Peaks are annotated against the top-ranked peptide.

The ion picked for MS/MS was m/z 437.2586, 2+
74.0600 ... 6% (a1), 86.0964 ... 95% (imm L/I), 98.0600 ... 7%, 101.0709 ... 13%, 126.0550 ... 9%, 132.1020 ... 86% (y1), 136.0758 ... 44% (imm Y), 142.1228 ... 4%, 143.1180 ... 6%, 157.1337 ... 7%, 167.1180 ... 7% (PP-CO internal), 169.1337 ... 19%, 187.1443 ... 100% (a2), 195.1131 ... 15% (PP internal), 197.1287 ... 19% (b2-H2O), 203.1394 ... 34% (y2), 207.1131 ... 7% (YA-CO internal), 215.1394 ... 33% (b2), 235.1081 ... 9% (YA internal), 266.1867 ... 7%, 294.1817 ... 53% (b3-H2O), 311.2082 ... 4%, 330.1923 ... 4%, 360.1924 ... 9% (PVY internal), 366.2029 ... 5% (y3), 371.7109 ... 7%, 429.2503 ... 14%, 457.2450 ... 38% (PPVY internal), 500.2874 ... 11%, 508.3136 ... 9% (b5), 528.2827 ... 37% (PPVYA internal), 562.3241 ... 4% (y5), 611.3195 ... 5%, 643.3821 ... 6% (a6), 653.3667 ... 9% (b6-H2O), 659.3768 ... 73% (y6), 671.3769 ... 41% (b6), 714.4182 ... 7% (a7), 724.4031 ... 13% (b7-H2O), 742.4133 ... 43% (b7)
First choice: TLPPVYAL (0.99)
Mods: none; Calculated monoisotopic mass: 872.5008 Da; Precursor mass error: +2.2 ppm; Share of listed intensity explained: 87%; Bond coverage: 5 of 7; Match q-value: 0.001; From protein: 2'-5'-oligoadenylate synthase 3 (OAS3, Q9Y6K5); Taxon: Homo sapiens; Precursor neutral mass: 872.503 Da; Order not shown by the fragments: T1-L2, P4-V5

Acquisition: The sample was sourced from Homo sapiens. Experimental condition: run type: fraction series; strain: SK-N-MC expressing HLA-A*02:01; material: cells; health: Ewing sarcoma; treatment: interferon gamma; dose: 100 IU/mL; time: 24 h; extract: HLA class I peptides (bb7.2 immunoprecipitation); fraction: 4. Enzyme field: none; sample not digested. Fragmentation by HCD; spectra measured on Orbitrap Fusion.